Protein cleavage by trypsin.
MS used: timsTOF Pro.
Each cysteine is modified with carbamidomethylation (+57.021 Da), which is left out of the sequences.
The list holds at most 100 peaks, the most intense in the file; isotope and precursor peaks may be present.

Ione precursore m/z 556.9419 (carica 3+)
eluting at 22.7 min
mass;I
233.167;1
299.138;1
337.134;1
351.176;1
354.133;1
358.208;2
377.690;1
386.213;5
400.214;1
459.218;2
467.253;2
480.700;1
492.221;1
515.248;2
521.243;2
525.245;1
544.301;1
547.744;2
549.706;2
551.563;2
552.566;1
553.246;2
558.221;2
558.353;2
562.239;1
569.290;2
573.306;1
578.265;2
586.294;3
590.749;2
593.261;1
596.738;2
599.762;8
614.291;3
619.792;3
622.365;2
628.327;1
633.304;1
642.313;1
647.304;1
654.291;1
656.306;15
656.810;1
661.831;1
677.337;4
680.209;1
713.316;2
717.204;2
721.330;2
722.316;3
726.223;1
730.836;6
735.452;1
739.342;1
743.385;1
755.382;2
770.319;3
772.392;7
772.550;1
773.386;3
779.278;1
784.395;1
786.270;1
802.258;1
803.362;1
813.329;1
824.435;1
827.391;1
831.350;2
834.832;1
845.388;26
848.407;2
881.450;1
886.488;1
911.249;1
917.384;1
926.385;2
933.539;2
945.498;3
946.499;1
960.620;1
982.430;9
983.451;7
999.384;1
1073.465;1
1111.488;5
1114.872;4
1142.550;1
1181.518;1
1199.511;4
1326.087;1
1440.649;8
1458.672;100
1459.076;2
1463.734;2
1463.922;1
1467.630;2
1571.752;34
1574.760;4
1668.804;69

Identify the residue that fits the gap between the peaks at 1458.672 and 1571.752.
A residue mass of 113.084, that of leucine or isoleucine (L/I), matches the observed gap of 113.080.

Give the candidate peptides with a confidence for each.
PIFLSEHGCIEPNR [secure]

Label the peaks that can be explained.
| m/z | ion |
|---|---|
| 358.21 | b3 |
| 386.21 | y3 |
| 515.25 | y4 |
| 521.24 | b9^2 |
| 599.76 | y10^2 |
| 633.30 | b11-H2O^2 |
| 642.31 | b11^2 |
| 647.30 | y11-H2O^2 |
| 656.31 | y11^2 |
| 656.81 | y11^2+i |
| 721.33 | y12-NH3^2 |
| 739.34 | b13-NH3^2 |
| 824.44 | b7 |
| 845.39 | y7 |
| 881.45 | b8 |
| 1111.49 | y9 |
| 1440.65 | y12-H2O |
| 1458.67 | y12 |
| 1571.75 | y13 |
| 1668.80 | precursor |

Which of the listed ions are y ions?
y3, y4, y7, y9, y10, y11, y12 and y13.